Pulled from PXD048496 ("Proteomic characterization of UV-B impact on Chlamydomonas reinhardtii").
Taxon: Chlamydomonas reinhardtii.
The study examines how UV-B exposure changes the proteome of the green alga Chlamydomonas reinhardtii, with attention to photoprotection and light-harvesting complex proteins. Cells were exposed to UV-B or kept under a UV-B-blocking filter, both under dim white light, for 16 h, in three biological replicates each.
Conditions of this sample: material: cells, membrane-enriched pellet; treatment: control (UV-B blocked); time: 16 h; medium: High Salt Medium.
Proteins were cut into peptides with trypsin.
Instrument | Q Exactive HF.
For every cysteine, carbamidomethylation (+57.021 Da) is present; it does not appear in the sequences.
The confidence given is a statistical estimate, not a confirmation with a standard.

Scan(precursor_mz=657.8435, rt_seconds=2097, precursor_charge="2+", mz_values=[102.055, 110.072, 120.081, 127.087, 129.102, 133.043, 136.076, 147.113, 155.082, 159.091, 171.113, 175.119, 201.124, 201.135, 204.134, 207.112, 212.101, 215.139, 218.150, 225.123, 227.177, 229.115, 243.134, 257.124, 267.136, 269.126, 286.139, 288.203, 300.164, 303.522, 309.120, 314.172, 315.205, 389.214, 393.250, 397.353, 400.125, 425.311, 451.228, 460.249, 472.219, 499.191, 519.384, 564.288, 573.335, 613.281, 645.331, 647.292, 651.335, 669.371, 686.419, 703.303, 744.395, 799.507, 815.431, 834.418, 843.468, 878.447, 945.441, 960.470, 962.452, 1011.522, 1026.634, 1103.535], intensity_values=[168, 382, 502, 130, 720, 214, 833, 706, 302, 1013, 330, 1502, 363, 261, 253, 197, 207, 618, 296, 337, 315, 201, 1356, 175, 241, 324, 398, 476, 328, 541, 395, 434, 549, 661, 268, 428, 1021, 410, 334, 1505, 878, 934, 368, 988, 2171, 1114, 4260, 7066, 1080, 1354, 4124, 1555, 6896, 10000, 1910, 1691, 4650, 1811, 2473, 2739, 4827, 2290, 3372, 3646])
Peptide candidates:
#1 GDLWVVGAQNAGK (prob. 98%)
PTMs: none; Molecular formula: C58H91N17O18; Monoisotopic mass: 1313.6728 Da; Mass error: -0.3 ppm; Intensity explained: 22%; Source protein: Uncharacterized protein (CHLRE_07g315400v5, A8I699); Residues: 403-415; Taxon: Chlamydomonas reinhardtii; Precursor neutral mass: 1313.672 Da; Residues the ladder does not order: G1-L3, G7-Q9, N10-A11
Annotated peaks: 129.102 y1-H2O, 147.113 y1, 159.091 imm W, 204.134 y2, 257.124 internal GAQ, 286.139 b3, 389.214 y4, 472.219 b4, 645.331 y7, 744.395 y8, 843.468 y9